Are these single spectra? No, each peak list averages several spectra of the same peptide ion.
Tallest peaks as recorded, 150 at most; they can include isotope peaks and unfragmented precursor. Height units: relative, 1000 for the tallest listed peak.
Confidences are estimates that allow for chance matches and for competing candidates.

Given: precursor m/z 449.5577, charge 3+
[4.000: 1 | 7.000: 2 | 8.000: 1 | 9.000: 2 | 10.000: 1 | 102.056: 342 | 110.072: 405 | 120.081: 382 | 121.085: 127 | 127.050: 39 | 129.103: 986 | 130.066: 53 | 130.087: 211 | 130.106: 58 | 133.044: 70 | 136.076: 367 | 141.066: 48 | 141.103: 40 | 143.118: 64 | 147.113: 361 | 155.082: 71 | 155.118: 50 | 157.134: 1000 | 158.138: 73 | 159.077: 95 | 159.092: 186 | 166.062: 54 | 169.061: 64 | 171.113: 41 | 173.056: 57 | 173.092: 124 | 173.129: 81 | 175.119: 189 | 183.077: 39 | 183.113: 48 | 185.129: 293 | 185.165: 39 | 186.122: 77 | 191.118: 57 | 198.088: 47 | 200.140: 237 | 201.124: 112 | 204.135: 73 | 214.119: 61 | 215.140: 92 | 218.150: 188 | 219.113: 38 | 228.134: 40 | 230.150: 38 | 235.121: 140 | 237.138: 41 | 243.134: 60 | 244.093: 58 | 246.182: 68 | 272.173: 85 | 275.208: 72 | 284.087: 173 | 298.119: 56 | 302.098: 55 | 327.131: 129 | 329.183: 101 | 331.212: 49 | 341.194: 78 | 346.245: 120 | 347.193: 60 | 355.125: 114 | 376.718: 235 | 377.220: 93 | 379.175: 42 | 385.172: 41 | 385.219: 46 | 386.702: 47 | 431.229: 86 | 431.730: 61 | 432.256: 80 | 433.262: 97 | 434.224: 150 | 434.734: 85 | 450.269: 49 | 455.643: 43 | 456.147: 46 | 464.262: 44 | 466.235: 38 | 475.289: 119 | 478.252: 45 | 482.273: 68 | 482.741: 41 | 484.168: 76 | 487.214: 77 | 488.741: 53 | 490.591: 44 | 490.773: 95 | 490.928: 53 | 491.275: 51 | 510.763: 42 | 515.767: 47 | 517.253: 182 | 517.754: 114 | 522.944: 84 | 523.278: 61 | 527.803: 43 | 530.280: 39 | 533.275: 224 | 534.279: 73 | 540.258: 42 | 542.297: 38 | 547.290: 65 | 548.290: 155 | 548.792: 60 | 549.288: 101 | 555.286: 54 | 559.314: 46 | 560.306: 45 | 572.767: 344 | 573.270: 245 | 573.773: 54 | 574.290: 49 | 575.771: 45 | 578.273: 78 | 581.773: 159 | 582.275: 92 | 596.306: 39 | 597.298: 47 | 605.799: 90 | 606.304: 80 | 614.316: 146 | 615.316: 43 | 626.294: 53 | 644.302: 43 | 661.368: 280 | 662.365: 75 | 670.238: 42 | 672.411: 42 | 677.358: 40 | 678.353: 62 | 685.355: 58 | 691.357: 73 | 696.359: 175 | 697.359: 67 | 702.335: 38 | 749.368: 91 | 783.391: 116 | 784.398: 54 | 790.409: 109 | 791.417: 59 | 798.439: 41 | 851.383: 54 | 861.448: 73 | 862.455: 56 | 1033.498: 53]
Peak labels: no assignments
Leading candidate: no peptide assigned

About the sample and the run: Sample: Escherichia coli. These are HCD spectra.